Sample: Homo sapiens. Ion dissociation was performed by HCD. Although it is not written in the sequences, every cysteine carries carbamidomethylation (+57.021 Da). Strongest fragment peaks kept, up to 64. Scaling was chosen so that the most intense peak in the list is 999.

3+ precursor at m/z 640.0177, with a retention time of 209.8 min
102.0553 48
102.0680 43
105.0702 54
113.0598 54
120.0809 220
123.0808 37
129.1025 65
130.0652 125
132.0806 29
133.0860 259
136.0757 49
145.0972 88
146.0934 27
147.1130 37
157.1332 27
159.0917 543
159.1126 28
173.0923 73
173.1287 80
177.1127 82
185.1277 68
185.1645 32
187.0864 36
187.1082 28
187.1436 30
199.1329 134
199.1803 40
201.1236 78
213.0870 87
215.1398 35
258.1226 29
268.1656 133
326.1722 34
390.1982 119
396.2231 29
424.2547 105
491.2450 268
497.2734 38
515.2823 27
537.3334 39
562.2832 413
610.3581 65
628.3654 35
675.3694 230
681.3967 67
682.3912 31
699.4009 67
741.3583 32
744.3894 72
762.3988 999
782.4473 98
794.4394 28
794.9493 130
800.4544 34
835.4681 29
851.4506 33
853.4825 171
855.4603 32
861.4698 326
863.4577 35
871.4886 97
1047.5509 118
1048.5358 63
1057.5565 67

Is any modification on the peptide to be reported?
The answer is no.

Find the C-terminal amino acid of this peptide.
That is lysine (K).

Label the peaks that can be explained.
102.0553 [immonium E]; 129.1025 [y1-H2O]; 145.0972 [a2]; 147.1130 [y1]; 157.1332 [int. LA-CO]; 159.0917 [immonium W]; 159.1126 [int. VS-CO]; 173.0923 [b2]; 173.1287 [int. SL-CO]; 185.1277 [int. LA]; 187.0864 [y4-NH3++]; 187.1082 [int. VS]; 187.1436 [int. TL-CO]; 201.1236 [int. SL]; 215.1398 [int. TL]; 258.1226 [int. AW]; 268.1656 [b3-H2O]; 390.1982 [y4]; 491.2450 [y5]; 497.2734 [b5-H2O]; 515.2823 [b5]; 562.2832 [y6]; 610.3581 [b6-H2O]; 628.3654 [b6]; 675.3694 [y7]; 681.3967 [b7-H2O]; 699.4009 [b7]; 744.3894 [y8-H2O]; 762.3988 [y8]; 782.4473 [b8-H2O]; 800.4544 [b8]; 853.4825 [b9-H2O]; 861.4698 [y9]; 871.4886 [b9]; 1047.5509 [y10]; 1057.5565 [b10]

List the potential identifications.
ATLTQLATAWVSLATGGEK
ID confidence: secure, 99%

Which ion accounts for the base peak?
The signal at m/z 762.3988 corresponds to y8, namely the last 8 residues (SLATGGEK), charge 1+.